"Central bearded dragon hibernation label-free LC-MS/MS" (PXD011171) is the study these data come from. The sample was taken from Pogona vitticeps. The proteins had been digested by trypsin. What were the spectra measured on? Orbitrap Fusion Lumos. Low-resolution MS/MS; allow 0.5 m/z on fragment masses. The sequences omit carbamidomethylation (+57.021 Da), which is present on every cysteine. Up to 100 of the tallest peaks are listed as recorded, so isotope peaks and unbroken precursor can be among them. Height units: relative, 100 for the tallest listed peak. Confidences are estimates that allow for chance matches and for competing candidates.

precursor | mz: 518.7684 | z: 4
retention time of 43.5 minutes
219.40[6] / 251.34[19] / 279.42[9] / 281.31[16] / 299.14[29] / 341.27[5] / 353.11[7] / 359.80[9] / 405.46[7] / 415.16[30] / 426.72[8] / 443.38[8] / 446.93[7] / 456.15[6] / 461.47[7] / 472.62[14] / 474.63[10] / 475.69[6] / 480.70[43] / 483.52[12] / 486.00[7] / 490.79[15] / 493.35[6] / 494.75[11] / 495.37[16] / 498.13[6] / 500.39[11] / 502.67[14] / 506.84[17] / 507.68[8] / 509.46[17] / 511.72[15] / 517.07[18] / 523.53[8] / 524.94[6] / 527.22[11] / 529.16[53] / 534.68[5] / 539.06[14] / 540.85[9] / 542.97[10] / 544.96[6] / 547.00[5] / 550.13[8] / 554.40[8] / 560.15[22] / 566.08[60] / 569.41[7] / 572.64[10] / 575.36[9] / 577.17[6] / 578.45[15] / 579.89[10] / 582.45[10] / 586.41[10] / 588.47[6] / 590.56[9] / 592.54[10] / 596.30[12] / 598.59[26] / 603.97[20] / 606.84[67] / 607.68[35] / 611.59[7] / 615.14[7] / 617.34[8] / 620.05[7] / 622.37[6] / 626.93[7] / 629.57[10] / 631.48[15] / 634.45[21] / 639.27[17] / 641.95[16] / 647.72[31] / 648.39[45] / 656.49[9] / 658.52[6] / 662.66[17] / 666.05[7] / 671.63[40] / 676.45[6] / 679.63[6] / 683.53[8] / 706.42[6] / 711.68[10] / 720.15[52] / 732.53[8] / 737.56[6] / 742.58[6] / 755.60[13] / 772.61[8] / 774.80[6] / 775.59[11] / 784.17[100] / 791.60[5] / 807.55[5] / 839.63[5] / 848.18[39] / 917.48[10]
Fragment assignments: y14^2 at 784.17, y10^2 at 606.84, y12^2 at 720.15, y12^3 at 480.70, y11^2 at 671.63, y15^2 at 848.18, y17^3 at 647.72, b6 at 634.45, y9^2 at 578.45, y13^2 at 755.60, b9 at 917.48, b6-17 at 617.34
Ranked matches:
#1 MFVKGAPEGVIDRCTHVR 0.99
Mass error: -0.5 ppm | Cleavages seen: 8 of 17 | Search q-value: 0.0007 | Protein match: Calcium-transporting ATPase (ATP2A2, A0ABM5F2E0) | Location: 511-528 | Observed mass: 2071.044 Da | Order not fixed by the main ion series: F2-V3, V10-R18